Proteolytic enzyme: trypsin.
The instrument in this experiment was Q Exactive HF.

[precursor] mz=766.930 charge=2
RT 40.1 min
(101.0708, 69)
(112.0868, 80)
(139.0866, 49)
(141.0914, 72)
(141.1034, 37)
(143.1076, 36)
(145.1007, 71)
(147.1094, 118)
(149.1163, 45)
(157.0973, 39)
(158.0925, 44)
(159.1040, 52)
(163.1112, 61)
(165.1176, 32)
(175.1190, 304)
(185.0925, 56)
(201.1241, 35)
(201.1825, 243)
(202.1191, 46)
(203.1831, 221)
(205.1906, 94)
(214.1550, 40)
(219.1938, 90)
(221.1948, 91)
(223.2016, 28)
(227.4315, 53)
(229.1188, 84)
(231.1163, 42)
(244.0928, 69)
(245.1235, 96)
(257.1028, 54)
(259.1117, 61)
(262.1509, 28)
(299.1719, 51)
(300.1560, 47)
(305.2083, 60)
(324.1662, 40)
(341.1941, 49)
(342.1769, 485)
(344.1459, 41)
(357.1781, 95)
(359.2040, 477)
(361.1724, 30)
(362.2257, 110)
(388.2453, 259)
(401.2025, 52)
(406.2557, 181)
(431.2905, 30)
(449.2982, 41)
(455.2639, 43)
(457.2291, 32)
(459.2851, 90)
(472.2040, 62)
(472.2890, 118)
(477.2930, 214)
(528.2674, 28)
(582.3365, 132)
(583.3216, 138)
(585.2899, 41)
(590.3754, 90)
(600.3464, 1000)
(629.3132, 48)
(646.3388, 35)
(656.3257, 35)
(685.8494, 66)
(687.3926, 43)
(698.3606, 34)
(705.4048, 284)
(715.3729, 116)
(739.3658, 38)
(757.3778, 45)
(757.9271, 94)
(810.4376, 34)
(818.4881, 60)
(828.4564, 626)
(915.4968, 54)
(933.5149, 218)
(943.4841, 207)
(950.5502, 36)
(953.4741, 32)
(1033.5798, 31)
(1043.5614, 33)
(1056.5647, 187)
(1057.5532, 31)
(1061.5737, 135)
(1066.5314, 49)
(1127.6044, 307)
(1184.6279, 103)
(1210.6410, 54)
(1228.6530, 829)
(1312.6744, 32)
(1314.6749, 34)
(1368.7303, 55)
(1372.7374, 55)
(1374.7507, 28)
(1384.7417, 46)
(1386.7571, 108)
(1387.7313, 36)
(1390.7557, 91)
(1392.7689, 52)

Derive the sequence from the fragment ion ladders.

Since the precursor at m/z 766.930 has charge 2+, its neutral mass is 1531.845 Da.

y-ion series, C-terminus onward, starting at 19.018 (water plus a proton):
y1 175.1190: +156.1012 = R
y2 262.1509: +87.0319 = S
y3 359.2040: +97.0531 = P
y4 472.2890: +113.0850 = L/I
y5 600.3464: +128.0574 = Q
y6 715.3729: +115.0265 = D
y7 828.4564: +113.0835 = L/I
y8 943.4841: +115.0277 = D
y9 1056.5647: +113.0806 = L/I
y10 1127.6044: +71.0397 = A
Delta (MH+ - last y): 405.25 = T with the terminal +304.21

With a proton (1.007) as the starting point, the b ladder from the N-terminus reads:
b1 406.2557: +405.2484 = T with the terminal +304.21
b2 477.2930: +71.0373 = A
b3 590.3754: +113.0824 = L/I
b4 705.4048: +115.0294 = D
b5 818.4881: +113.0833 = L/I
b6 933.5149: +115.0268 = D
b7 1061.5737: +128.0588 = Q

Matched peptide: [+304.2054]-TALDLDQIPSR. Calculated mass: 1531.851 Da. The steps do not tell L from I, so the letters chosen there are not shown by the ladders.

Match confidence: 99%
Fragment assignments: 101.0708 -> imm(Q); 112.0868 -> imm(R-NH3); 157.0973 -> int PS-CO; 158.0925 -> y(1)-NH3; 175.1190 -> y(1); 185.0925 -> int PS; 201.1241 -> int LD-CO; 229.1188 -> int LD; 244.0928 -> int DQ; 245.1235 -> y(2)-NH3; 262.1509 -> y(2); 300.1560 -> int ALD; 341.1941 -> y(3)-H2O; 342.1769 -> y(3)-NH3; 344.1459 -> int DLD; 357.1781 -> int LDQ; 359.2040 -> y(3); 406.2557 -> b(1); 449.2982 -> a(2); 455.2639 -> y(4)-NH3; 457.2291 -> int LDLD; 459.2851 -> b(2)-H2O; 472.2040 -> int DLDQ; 472.2890 -> y(4); 477.2930 -> b(2); 582.3365 -> y(5)-H2O; 583.3216 -> y(5)-NH3; 590.3754 -> b(3); 600.3464 -> y(5); 687.3926 -> b(4)-H2O; 705.4048 -> b(4); 715.3729 -> y(6); 757.9271 -> precursor-H2O^2+; 810.4376 -> y(7)-H2O; 818.4881 -> b(5); 828.4564 -> y(7); 915.4968 -> b(6)-H2O; 933.5149 -> b(6); 943.4841 -> y(8); 1033.5798 -> a(7); 1043.5614 -> b(7)-H2O; 1056.5647 -> y(9); 1061.5737 -> b(7); 1127.6044 -> y(10)